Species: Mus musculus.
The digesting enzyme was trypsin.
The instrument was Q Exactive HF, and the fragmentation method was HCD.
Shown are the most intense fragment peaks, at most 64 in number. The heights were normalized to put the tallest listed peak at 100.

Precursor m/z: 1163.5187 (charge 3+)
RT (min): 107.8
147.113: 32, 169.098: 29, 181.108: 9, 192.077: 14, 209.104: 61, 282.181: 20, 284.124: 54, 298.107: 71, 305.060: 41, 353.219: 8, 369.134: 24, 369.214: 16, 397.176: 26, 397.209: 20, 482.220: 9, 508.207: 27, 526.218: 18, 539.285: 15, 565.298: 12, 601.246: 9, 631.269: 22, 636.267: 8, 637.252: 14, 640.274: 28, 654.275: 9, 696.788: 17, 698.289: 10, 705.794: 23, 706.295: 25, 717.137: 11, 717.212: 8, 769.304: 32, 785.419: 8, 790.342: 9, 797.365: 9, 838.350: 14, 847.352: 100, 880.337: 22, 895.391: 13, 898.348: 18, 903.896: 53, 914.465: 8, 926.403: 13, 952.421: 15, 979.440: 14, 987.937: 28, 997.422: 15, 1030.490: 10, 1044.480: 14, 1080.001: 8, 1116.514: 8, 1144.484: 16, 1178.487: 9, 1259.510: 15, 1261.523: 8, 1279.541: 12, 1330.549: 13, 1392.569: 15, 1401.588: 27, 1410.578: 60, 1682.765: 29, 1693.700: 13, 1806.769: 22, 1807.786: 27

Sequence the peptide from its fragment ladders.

Taking the precursor at m/z 1163.5187 with its charge of 3+, we get a neutral mass of 3487.534 Da.

We read the y series from the C-terminus, starting from water plus a proton (19.018):
y1 147.113: +128.095 = K
y2 298.107: +150.994 = C(+47.98)
y3 397.176: +99.069 = V
y4 526.218: +129.042 = E
y5 654.275: +128.057 = Q
y6 769.304: +115.029 = D
y7 898.348: +129.044 = E
y8 997.422: +99.074 = V
y9 1144.484: +147.062 = F
y10 1259.510: +115.026 = D
y11 1330.549: +71.039 = A
y12 1401.588: +71.039 = A
y 1682.765: +281.177 = a stretch that the mass alone does not identify
From the last y ion to the whole peptide (MH+): 1805.78 = a stretch that the mass alone does not identify

b series, reading in from the N-terminus, initial value a proton (1.007):
b2 209.104: +208.097 = tentatively A + H, order unknown
b3 369.134: +160.030 = C(+57.02)
b4 482.220: +113.086 = L/I
b6 698.289: +216.069 = tentatively D + T, or E + S, order unknown
b7 797.365: +99.076 = V
b8 926.403: +129.038 = E
b10 1178.487: +252.084 = tentatively D + H, order unknown
b11 1279.541: +101.054 = T
b12 1410.578: +131.037 = M
b 1693.700: +283.122 = tentatively P + W, order unknown
b 1806.769: +113.069 = L/I

Together the steps give <gap 208.097>C[Carbamidomethyl]L<gap 216.069>VE<gap 252.084>TM<gap 283.122>L<gap 281.177>AADFVEDQEVC[Trioxidation]K, with each open stretch written as its mass. I and L are not distinguished.

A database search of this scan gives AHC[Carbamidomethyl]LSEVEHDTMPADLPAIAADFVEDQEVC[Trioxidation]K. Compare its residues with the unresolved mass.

The gap of 208.097 is AH, calculated 208.096.
The gap of 216.069 is SE, calculated 216.075.
The gap of 252.084 is HD, calculated 252.086.
The gap of 283.122 is PAD, calculated 283.117.
The gap of 281.177 is PAI, calculated 281.174.
Calculated mass 3487.522 Da; observed 3487.534 Da.

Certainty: high
Peak annotations:
147.113 → y1
169.098 → PA internal
181.108 → a2
209.104 → b2
282.181 → LPA internal
284.124 → PAD internal
298.107 → y2
353.219 → PAIA internal
369.134 → b3
397.176 → y3
397.209 → PADL internal
482.220 → b4
508.207 → y4-H2O
526.218 → y4
539.285 → PAIAAD internal
565.298 → PADLPA internal
631.269 → b11-H2O^2
636.267 → y5-H2O
637.252 → y5-NH3
640.274 → b11^2
654.275 → y5
696.788 → b12-H2O^2
698.289 → b6
705.794 → b12^2
706.295 → b12^2 M+1
769.304 → y6
797.365 → b7
838.350 → b15-H2O^2
847.352 → b15^2
880.337 → y7-H2O
898.348 → y7
903.896 → b16^2
926.403 → b8
952.421 → b17^2
987.937 → b18^2
997.422 → y8
1044.480 → b19^2
1080.001 → b20^2
1144.484 → y9
1178.487 → b10
1259.510 → y10
1261.523 → b11-H2O
1279.541 → b11
1330.549 → y11
1392.569 → b12-H2O
1401.588 → y12
1410.578 → b12
1682.765 → y15
1693.700 → b15
1806.769 → b16
1807.786 → b16 M+1